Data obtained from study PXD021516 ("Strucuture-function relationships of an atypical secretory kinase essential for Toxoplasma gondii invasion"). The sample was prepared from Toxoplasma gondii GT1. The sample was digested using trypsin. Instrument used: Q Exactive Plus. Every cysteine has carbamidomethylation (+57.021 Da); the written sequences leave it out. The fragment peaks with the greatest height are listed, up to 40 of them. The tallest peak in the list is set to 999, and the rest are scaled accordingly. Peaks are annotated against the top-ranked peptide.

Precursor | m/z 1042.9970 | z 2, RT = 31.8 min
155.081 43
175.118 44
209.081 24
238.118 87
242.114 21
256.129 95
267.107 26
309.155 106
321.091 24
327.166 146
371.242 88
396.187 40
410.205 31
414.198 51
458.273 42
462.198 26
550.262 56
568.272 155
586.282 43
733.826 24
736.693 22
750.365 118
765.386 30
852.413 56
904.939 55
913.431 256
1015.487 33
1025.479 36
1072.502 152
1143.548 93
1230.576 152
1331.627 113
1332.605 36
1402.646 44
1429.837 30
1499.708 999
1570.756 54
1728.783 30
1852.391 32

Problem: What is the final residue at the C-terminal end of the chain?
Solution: Arginine (R).

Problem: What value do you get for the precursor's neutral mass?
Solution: 2083.979 Da, the result of (m/z minus 1.00728) times 2.

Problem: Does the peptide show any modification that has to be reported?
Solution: No, there is none to report.

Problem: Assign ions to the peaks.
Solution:
155.081  b2-H2O
175.118  y1
238.118  int ASP-H2O
242.114  b3-H2O
256.129  int ASP
327.166  int PGTA
371.242  y3
396.187  b5-H2O
414.198  b5
458.273  y4
568.272  b7-H2O
586.282  b7
750.365  y15 2+
765.386  y7
852.413  y8
904.939  y19-NH3 2+
913.431  y19 2+
1015.487  y9
1072.502  y10
1143.548  y11
1230.576  y12
1331.627  y13
1402.646  y14
1499.708  y15
1570.756  y16

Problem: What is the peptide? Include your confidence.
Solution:
- TASPGTAPATSAGYSSGYSPVR, 99%

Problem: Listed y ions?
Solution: y1, y3, y4, y7, y8, y9, y10, y11, y12, y13, y14, y15, y16 and y19.

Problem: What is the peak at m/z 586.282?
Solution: Identity of m/z 586.282: b7 - the first 7 residues (TASPGTA), charge 1+.